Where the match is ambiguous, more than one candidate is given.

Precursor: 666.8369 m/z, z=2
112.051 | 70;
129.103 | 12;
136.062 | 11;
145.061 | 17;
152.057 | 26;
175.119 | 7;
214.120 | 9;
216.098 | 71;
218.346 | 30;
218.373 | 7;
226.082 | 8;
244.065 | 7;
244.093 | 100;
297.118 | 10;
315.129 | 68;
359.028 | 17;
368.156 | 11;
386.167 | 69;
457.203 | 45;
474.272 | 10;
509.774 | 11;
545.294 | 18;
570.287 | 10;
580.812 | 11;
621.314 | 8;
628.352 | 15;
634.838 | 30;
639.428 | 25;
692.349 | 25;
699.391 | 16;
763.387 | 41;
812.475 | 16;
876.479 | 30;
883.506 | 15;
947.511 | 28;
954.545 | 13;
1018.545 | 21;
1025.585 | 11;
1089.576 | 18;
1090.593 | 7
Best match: (+57.02)-DAAAALAAM(+15.99)NGRK
Estimated confidence: 0.50
Alternative assignments: D(+57.02)AAAALAAM(+15.99)NGRK [0.40]
These differ only in where the modification sits.
Observed mass: 1331.659 Da
Matched peaks, taking the likeliest candidate:
129.103	y1-H2O
145.061	a1
214.120	internal-AAA
216.098	a2
226.082	b2-H2O
244.093	b2
297.118	b3-H2O
315.129	b3
368.156	b4-H2O
386.167	b4
457.203	b5
474.272	y4
509.774	y10 2+
545.294	y11 2+
570.287	b6
580.812	y12 2+
621.314	y5
628.352	y6-CH4SO
634.838	parent-CH4SO 2+
692.349	y6
699.391	y7-CH4SO
763.387	y7
812.475	y8-CH4SO
876.479	y8
883.506	y9-CH4SO
947.511	y9
954.545	y10-CH4SO
1018.545	y10
1025.585	y11-CH4SO
1089.576	y11

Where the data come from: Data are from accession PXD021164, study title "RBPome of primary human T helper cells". Sampled organism(s): Homo sapiens. The sample: material: CD4+ T helper cells (TH0 culture); treatment: UV crosslinking; extract: oligo-dT RNA interactome capture eluate, RNase treated. Proteins were digested with trypsin. The instrument was Q Exactive HF, and the fragmentation method was HCD.